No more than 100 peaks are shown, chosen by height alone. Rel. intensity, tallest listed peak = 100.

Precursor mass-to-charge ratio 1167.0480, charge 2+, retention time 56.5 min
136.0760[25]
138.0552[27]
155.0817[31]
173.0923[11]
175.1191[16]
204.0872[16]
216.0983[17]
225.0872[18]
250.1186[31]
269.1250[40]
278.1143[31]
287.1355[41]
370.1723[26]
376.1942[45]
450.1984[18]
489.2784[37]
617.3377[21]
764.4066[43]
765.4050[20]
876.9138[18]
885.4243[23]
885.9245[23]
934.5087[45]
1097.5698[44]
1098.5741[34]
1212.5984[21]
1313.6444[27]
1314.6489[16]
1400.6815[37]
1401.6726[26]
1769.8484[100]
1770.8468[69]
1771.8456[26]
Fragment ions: 175.12 (y1); 376.19 (y3); 489.28 (y4); 617.34 (y5); 764.41 (y6); 934.51 (y8); 1097.57 (y9); 1212.60 (y10); 1313.64 (y11); 1400.68 (y12); 1769.85 (y16); 885.42 (y16^2); 173.09 (b2); 287.14 (b3); 450.20 (b4); 876.91 (y16-17^2); 155.08 (b2-18); 269.13 (b3-18); 216.10 (int. TN); 250.12 (int. NY-28); 278.11 (int. NY); 370.17 (int. PGSQ); 136.08 (immonium Y); 765.41 (y6 13C); 885.92 (y16^2 13C); 1098.57 (y9 13C); 1314.65 (y11 13C); 1770.85 (y16 13C); 1771.85 (y16 13C2)
Proposed sequence: ATNYNPGSQSTDYGIFQINSR, 99%
Formula: C100H149N29O36
Calculated mass: 2332.0720 Da
Precursor error: +4.0 ppm
Share of listed intensity explained: 92%
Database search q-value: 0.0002
Source protein: lysozyme (LYZ, F7CU94)
Location: 60-80
Species: Equus caballus
Measured neutral mass: 2332.081 Da
Residues whose order the peaks leave open: A1-T2, P6-Q9, G14-I15, N19-S20

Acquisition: The sample was obtained from Equus caballus. Recorded for this sample: material: synovial fluid; extract: ProteoMiner depleted. Proteins were proteolysed with trypsin. Instrument: Q Exactive.